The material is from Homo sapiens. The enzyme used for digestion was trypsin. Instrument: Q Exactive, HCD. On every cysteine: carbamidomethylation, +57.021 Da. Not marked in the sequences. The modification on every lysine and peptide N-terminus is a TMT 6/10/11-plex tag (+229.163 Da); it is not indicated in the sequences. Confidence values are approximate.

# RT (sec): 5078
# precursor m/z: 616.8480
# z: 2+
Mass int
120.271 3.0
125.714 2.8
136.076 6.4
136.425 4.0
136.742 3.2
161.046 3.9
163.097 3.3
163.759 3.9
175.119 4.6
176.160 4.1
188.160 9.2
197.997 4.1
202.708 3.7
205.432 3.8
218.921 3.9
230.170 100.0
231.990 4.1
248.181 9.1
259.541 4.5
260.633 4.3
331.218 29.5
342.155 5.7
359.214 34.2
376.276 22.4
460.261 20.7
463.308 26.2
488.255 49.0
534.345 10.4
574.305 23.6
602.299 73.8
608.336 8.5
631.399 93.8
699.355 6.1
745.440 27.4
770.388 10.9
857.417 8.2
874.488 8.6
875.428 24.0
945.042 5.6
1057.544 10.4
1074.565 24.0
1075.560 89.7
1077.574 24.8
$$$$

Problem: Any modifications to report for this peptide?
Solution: No, there is none to report.

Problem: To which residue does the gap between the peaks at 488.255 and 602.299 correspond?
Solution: The spacing of 114.044 matches asparagine (N), whose residue mass is 114.043.

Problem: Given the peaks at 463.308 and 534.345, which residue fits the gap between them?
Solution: That is a gap of 71.037, so it matches alanine (A) (residue mass 71.037).

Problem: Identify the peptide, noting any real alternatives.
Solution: {"EENPASK": "firm"}

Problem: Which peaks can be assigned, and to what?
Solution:
230.170  tag ion
631.399  y4
602.299  b3
488.255  b2
359.214  b1
331.218  a1
745.440  y5
463.308  y2
574.305  a3
376.276  y1
460.261  a2
770.388  b5
534.345  y3
874.488  y6
608.336  parent-NH3++
857.417  b6
699.355  b4

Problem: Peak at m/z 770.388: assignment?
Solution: You are looking at b5 at m/z 770.388, which corresponds to the first 5 residues (EENPA), charge 1+.

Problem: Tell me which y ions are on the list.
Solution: y1, y2, y3, y4, y5 and y6.

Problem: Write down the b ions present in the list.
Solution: b1, b2, b3, b4, b5 and b6.

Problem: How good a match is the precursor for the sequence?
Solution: m/z calculated: 616.8480. Resulting error: 0.0 ppm.